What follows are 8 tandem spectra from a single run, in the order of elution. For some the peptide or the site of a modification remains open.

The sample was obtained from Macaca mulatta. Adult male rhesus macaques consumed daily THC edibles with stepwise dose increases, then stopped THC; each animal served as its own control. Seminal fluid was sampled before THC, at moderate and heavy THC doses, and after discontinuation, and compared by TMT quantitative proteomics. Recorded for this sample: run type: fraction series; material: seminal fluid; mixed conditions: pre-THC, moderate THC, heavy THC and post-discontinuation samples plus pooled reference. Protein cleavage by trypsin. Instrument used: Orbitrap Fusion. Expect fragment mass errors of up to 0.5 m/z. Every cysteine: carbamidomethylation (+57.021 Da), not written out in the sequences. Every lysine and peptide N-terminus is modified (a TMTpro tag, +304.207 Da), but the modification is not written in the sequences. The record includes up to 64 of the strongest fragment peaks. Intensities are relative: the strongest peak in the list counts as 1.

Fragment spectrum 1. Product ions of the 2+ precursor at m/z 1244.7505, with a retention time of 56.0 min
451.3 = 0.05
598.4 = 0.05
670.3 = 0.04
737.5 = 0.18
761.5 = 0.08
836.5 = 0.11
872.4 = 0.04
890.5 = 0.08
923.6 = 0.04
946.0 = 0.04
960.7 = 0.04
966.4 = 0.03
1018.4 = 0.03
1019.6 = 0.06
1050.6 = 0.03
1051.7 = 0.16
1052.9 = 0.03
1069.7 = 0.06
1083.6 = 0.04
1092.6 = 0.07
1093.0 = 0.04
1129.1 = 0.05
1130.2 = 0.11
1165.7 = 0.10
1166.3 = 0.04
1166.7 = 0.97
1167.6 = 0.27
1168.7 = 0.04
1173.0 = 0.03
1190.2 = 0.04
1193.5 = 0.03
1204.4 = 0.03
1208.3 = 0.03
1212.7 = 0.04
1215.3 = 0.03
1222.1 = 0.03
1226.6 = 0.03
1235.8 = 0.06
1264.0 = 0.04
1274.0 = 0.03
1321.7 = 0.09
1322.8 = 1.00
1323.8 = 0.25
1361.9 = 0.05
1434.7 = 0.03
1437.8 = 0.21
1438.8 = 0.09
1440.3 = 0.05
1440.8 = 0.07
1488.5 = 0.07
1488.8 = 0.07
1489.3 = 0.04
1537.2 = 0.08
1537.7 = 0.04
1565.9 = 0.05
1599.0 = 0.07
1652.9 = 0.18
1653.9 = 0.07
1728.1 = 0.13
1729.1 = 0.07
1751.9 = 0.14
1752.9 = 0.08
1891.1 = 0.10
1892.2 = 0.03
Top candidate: KVSQN[Deamidated]KEYFK 99%
Explained intensity: 72%; Cleavages seen: 9 of 9; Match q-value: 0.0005
Labelled peaks: 451.3 y1, 598.4 y2, 737.5 b1, 761.5 y3, 836.5 b2, 872.4 y4-H2O, 890.5 y4, 923.6 b3, 946.0 b8++, 1051.7 b4, 1166.7 b5, 1167.6 b5 M+1, 1235.8 precursor-H2O++, 1322.8 y5, 1323.8 y5 M+1, 1437.8 y6, 1438.8 y6 M+1, 1565.9 y7, 1599.0 b6, 1652.9 y8, 1653.9 y8 M+1, 1728.1 b7, 1729.1 b7 M+1, 1751.9 y9, 1752.9 y9 M+1, 1891.1 b8, 1892.2 b8 M+1

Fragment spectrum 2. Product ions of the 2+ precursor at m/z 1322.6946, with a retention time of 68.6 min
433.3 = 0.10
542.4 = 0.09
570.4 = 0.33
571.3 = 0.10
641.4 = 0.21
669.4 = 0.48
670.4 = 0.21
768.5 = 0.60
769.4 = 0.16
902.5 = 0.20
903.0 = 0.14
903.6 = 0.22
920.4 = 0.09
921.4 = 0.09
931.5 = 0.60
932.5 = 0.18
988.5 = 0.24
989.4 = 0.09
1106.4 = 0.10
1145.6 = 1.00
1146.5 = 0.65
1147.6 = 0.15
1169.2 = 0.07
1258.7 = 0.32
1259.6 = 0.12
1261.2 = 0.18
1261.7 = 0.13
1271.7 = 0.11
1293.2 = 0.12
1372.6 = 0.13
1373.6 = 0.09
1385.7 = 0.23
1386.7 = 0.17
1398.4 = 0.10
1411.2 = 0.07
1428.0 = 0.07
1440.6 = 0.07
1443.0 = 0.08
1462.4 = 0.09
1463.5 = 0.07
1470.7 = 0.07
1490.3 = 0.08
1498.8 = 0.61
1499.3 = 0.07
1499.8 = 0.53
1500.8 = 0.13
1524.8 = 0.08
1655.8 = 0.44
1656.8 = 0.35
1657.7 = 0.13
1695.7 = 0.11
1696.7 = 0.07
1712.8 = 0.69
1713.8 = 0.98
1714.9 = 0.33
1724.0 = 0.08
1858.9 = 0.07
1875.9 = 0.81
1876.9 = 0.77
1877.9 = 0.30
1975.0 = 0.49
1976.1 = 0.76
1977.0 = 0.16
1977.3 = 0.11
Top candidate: QHVVYGPWNLPQSGYSHLTR with an M+1 precursor 99%
Explained intensity: 69%; Cleavages seen: 10 of 19; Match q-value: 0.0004
Labelled peaks: 433.3 b1, 542.4 a2, 570.4 b2, 571.3 b2 M+1, 641.4 a3, 669.4 b3, 670.4 b3 M+1, 768.5 b4, 769.4 b4 M+1, 902.5 y8-H2O, 903.6 a5, 920.4 y8, 931.5 b5, 932.5 b5 M+1, 988.5 b6, 989.4 b6 M+1, 1106.4 y19++, 1145.6 y10, 1146.5 y10 M+1, 1258.7 y11, 1259.6 y11 M+1, 1271.7 b8, 1372.6 y12, 1373.6 y12 M+1, 1385.7 b9, 1386.7 b9 M+1, 1470.7 a10, 1498.8 b10, 1655.8 y14, 1656.8 y14 M+1, 1695.7 y15-NH3, 1696.7 y15-NH3 M+1, 1712.8 y15, 1724.0 b12, 1858.9 y16-NH3, 1875.9 y16, 1876.9 y16 M+1, 1975.0 y17

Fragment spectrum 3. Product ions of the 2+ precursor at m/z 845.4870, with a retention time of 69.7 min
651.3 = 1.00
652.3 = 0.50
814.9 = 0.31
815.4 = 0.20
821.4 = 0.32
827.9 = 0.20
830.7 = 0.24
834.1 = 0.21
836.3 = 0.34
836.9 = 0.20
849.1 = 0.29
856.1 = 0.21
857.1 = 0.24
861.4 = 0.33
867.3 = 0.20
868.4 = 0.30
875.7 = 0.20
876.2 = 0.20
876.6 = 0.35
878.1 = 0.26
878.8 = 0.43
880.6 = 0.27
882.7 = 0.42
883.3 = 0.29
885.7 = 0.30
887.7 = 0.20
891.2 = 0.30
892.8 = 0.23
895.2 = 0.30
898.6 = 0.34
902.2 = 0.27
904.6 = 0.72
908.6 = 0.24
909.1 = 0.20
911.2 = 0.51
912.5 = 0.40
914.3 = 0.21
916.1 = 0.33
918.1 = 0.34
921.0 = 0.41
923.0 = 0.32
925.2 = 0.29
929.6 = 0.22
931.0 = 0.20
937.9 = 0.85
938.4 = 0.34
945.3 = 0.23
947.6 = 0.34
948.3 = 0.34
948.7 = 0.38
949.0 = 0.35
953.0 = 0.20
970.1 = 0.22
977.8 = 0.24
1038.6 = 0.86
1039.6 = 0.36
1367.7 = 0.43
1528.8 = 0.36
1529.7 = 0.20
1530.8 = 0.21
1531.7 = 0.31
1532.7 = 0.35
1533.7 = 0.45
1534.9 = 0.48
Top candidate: unidentified

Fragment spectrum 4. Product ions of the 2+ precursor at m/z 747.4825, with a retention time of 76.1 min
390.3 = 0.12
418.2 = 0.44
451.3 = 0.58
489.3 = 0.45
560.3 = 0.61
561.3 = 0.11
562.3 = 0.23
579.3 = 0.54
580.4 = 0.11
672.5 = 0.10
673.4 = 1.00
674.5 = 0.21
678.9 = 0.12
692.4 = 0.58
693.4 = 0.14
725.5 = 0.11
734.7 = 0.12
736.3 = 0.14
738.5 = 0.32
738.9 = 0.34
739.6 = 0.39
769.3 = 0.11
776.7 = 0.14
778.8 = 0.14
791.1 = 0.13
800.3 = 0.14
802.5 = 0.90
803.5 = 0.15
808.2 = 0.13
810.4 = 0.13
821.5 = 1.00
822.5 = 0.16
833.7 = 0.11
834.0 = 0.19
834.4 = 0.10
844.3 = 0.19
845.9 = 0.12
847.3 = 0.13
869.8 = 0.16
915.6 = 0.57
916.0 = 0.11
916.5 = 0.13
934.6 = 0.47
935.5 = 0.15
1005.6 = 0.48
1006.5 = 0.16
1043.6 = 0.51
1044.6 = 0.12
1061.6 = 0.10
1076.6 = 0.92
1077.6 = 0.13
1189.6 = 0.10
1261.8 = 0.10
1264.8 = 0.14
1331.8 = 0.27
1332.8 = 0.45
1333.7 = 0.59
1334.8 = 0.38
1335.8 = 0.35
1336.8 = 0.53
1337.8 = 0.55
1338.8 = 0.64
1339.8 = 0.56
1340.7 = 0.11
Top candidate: LAAIEIQK 99%
Explained intensity: 56%; Cleavages seen: 7 of 7; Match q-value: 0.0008; Cleavage: one end was not made by the enzyme
Labelled peaks: 390.3 a1, 418.2 b1, 451.3 y1, 489.3 b2, 560.3 b3, 562.3 y2-NH3, 579.3 y2, 580.4 y2 M+1, 673.4 b4, 674.5 b4 M+1, 692.4 y3, 693.4 y3 M+1, 738.5 precursor-H2O++, 802.5 b5, 821.5 y4, 822.5 y4 M+1, 915.6 b6, 934.6 y5, 935.5 y5 M+1, 1005.6 y6, 1006.5 y6 M+1, 1043.6 b7, 1044.6 b7 M+1, 1076.6 y7, 1077.6 y7 M+1

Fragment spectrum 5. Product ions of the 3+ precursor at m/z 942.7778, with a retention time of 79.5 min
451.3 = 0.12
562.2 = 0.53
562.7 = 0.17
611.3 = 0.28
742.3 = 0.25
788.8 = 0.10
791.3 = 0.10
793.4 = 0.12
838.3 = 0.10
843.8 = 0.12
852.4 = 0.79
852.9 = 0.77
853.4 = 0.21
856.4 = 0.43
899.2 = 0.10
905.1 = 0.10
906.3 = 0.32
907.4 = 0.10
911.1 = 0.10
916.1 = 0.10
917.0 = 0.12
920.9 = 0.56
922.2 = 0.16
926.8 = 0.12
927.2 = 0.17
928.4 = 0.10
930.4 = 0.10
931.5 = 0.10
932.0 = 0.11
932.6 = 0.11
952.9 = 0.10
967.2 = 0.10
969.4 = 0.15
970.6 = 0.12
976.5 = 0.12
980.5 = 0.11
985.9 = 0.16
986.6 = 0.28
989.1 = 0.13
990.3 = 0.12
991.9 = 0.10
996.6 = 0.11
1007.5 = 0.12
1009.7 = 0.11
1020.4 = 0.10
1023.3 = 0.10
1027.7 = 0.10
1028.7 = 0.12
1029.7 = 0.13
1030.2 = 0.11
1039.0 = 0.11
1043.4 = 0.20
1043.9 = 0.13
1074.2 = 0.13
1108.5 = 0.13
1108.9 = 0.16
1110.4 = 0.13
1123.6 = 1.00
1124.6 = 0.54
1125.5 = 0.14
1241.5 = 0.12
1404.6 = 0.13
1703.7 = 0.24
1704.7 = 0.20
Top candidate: MHSMN[Deamidated]GFMYGNQPGLNMCK 95%
Explained intensity: 51%; Cleavages seen: 13 of 18; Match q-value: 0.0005
Labelled peaks: 451.3 y1, 562.2 y7++, 611.3 y2, 742.3 y3, 788.8 b11++, 791.3 b4, 793.4 y11++, 852.4 b12++, 856.4 y4, 906.3 b5, 907.4 b5 M+1, 932.6 y13++, 969.4 y5, 970.6 y5 M+1, 985.9 b15++, 1043.4 b16++, 1108.9 b17++, 1110.4 b7, 1123.6 y7, 1124.6 y7 M+1, 1241.5 b8, 1404.6 b9, 1703.7 b12, 1704.7 b12 M+1

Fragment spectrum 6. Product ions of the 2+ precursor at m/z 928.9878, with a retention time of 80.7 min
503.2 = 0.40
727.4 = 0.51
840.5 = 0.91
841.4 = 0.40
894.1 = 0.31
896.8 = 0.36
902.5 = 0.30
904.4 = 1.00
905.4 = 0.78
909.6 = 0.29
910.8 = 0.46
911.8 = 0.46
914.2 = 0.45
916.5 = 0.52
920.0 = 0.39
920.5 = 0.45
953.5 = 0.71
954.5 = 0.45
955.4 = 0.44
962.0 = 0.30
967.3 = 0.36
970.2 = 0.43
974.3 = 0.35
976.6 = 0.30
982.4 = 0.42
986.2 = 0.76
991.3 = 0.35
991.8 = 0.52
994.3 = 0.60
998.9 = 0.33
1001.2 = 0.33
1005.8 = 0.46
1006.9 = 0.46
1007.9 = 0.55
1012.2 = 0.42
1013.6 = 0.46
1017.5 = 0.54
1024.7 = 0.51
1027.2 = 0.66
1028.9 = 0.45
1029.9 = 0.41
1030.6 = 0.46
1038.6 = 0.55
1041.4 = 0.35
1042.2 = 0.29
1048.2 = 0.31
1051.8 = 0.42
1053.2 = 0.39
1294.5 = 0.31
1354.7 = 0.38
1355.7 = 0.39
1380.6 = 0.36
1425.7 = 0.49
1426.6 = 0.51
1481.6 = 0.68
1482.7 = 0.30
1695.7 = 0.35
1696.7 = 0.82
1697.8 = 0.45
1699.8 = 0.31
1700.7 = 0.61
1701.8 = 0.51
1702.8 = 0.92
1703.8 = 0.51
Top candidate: ATSYLIGCAIAPCR 99%
Explained intensity: 28%; Cleavages seen: 7 of 13; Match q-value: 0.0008; Cleavage: one end was not made by the enzyme
Labelled peaks: 503.2 y4, 727.4 b4, 840.5 b5, 841.4 b5 M+1, 904.4 y8, 920.0 precursor-H2O++, 953.5 b6, 954.5 b6 M+1, 1017.5 y9, 1354.7 b10, 1355.7 b10 M+1, 1380.6 y12, 1425.7 b11, 1426.6 b11 M+1, 1481.6 y13, 1482.7 y13 M+1

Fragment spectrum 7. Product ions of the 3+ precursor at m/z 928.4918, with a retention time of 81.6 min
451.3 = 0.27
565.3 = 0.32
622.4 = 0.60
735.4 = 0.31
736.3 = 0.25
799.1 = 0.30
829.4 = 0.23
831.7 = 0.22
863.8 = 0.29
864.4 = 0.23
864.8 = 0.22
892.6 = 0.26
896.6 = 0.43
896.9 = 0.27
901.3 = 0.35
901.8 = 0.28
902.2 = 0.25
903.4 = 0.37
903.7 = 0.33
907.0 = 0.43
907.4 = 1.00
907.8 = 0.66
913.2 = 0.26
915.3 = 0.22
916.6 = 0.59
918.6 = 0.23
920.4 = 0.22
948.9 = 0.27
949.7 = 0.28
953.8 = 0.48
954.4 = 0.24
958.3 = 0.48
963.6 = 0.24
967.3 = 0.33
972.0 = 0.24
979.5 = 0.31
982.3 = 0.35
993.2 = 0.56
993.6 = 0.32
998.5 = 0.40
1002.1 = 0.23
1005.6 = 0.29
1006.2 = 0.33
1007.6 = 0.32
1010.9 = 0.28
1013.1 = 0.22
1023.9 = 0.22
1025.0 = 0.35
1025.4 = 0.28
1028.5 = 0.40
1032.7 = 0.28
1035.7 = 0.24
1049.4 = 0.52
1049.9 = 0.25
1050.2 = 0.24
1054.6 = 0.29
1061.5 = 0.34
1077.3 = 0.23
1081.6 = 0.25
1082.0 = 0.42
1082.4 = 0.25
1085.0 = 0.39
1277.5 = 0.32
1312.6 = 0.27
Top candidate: QTWTVQNN[Deamidated]GHSVM[Oxidation]MLLGNK 65%; else QTWTVQ[Deamidated]NNGHSVM[Oxidation]MLLGNK 20%; else QTWTVQN[Deamidated]NGHSVM[Oxidation]MLLGNK 10%
Labelled peaks, assuming the first: 451.3 y1, 565.3 y2, 622.4 y3, 735.4 y4, 829.4 b12++, 920.4 b5, 979.5 y6, 982.3 y15++, 1025.0 b15++, 1032.7 y16++, 1082.0 b16++, 1277.5 b8, 1312.6 y9

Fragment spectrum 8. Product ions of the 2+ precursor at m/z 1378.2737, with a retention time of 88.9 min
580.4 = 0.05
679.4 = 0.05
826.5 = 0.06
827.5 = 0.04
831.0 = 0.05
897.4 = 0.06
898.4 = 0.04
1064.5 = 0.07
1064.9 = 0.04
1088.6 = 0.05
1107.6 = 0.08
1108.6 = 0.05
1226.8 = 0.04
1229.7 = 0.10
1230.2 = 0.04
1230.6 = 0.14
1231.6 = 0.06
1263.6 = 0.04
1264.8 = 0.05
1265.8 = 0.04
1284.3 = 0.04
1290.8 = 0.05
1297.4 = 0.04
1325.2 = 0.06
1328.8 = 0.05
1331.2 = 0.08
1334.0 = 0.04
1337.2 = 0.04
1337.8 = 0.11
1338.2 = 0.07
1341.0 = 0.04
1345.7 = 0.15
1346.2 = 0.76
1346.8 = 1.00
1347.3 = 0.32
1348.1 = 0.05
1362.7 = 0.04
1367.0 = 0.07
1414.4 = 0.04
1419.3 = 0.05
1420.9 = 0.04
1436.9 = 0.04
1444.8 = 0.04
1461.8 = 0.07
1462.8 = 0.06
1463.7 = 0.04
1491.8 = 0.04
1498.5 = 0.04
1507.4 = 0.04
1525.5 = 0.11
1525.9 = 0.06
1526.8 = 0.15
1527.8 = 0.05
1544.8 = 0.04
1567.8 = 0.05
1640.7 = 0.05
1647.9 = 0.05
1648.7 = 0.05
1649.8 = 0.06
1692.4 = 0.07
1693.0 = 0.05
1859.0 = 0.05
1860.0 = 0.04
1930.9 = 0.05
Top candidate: EQLKGVM[Oxidation]DNFAAFVEK with an M+1 precursor 65%; else EQLKGVM[Oxidation]DN[Deamidated]FAAFVEK 20%
Labelled peaks, assuming the first: 580.4 y2, 679.4 y3, 826.5 y4, 827.5 y4 M+1, 897.4 y5, 898.4 y5 M+1, 1107.6 b4, 1108.6 b4 M+1, 1229.7 y8, 1263.6 b6, 1491.8 y10, 1525.9 b8, 1647.9 y12, 1648.7 y12 M+1